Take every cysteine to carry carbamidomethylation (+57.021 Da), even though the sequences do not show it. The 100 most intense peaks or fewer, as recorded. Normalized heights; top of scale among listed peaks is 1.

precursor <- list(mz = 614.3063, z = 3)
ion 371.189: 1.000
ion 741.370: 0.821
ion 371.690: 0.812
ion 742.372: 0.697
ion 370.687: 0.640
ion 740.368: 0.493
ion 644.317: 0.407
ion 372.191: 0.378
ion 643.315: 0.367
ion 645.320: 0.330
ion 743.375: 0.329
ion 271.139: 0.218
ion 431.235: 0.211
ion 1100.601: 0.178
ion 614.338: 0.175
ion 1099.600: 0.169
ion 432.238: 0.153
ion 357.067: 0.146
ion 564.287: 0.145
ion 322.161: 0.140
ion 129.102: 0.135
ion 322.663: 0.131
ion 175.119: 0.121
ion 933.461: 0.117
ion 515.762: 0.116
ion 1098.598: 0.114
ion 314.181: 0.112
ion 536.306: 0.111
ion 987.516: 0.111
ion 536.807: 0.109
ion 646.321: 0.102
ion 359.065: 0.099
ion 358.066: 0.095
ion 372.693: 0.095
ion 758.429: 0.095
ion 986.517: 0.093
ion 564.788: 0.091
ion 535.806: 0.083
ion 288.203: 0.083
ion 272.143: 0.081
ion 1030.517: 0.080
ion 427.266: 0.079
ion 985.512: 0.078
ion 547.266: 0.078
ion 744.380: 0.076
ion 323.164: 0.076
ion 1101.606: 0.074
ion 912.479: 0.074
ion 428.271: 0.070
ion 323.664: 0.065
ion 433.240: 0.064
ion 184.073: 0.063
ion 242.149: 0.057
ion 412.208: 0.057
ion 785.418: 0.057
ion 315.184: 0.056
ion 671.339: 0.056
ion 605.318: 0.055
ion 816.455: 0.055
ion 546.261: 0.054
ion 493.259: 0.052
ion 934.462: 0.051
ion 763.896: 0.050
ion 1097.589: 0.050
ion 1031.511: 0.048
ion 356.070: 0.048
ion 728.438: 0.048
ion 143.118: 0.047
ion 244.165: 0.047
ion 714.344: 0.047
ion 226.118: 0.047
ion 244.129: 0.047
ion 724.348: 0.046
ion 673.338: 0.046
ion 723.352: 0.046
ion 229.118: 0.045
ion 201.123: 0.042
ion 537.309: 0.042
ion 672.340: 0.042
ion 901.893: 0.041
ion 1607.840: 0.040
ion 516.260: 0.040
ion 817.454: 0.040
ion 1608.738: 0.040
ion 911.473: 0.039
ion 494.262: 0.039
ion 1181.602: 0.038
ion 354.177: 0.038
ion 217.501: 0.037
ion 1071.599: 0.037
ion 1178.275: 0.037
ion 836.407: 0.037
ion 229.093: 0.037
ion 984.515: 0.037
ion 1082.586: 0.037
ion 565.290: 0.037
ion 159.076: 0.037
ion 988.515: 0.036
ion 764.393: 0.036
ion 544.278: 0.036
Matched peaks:
mz,ion
605.318,y4+
836.407,y7+ +SGS
933.461,y8+ +P
1030.517,y9+ +P
515.762,y9++
564.287,y10++ +P
159.076,b2+ +SA
714.344,b7+
244.129,y1-NH3+
516.260,y9++ isotope
564.788,y10++ isotope
565.290,y10++ 2nd isotope
934.462,y8+ isotope
Leading candidate: SANNVDLPPPSGSSEKK(gg), tentative; SANNVDLPPPSGSSEK(gg)K, speculative
Protein: Tpt-domain-containing protein (A0A0F7SHI2)

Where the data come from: The material is from Phaffia rhodozyma. Sample conditions: strain: CBS 6938; material: cells; time: 12 h culture; extract: K-ε-GG ubiquitin remnant peptide enrichment. Digestion was done with trypsin. Acquired on Q Exactive HF-X with HCD.